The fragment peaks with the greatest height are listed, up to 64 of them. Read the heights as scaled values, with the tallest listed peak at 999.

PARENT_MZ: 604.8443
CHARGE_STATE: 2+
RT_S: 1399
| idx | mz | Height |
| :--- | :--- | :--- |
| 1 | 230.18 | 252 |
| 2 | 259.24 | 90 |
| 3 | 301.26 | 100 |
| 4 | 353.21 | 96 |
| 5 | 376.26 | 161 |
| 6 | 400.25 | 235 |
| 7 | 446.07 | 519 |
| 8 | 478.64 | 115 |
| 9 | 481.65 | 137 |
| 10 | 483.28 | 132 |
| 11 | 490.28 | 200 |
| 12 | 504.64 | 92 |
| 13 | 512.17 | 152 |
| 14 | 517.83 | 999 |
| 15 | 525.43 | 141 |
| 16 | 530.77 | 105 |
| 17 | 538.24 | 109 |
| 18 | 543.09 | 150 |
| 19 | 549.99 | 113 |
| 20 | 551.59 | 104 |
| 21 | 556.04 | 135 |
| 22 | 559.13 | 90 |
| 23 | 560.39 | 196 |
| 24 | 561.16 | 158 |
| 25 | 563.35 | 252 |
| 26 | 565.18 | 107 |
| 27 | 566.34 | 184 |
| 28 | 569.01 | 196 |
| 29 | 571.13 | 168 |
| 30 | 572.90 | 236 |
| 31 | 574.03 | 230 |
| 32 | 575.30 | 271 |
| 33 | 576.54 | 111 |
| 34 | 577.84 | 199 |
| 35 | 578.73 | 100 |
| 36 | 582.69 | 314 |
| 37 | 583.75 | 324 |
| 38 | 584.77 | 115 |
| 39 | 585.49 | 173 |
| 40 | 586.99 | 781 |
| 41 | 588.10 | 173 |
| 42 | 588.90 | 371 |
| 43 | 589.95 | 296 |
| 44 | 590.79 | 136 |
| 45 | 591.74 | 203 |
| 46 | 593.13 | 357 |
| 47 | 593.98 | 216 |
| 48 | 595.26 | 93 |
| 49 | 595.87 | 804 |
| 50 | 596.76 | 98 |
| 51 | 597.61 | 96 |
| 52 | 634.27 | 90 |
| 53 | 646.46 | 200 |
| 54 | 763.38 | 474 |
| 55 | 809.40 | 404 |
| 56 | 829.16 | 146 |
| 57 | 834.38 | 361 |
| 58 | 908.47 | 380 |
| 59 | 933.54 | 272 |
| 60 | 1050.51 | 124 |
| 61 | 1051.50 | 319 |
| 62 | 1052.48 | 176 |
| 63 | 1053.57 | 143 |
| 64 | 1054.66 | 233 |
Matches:
  [TMT6plex]-K[Acetyl]YAEAVTR	99%
Elemental formula: C51[13C]4H90N13[15N]O16 | Theoretical neutral mass: 1207.6764 Da | Error: -1.9 ppm | Intensity explained: 34% | From protein: Phosphoglycerate kinase 1 (PGK1, P00558) | Observed mass: 1207.674 Da | Order not shown by the fragments: none
Assigned peaks: b1 400.25 | y4 446.07 | b7²⁺ 517.83 | b2 563.35 | y5 575.30 | parent-H2O²⁺ 595.87 | b3 634.27 | y6 646.46 | b4 763.38 | y7 809.40 | b5 834.38 | b6 933.54

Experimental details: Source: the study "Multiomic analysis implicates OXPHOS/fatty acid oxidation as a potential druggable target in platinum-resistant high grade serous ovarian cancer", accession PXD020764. Species: Homo sapiens. Sample details: material: cells; health: high grade serous ovarian cancer; extract: acetyl-lysine peptide enrichment (acetylome); multiplexed conditions: cell line pairs (platinum-sensitive and resistant), carboplatin 8 h, 24 h or vehicle, plus bridge channel. The proteins had been digested by trypsin. Mass spectrometer: Orbitrap Fusion. Fragmentation method: CID. Expect fragment mass errors of up to 0.5 m/z.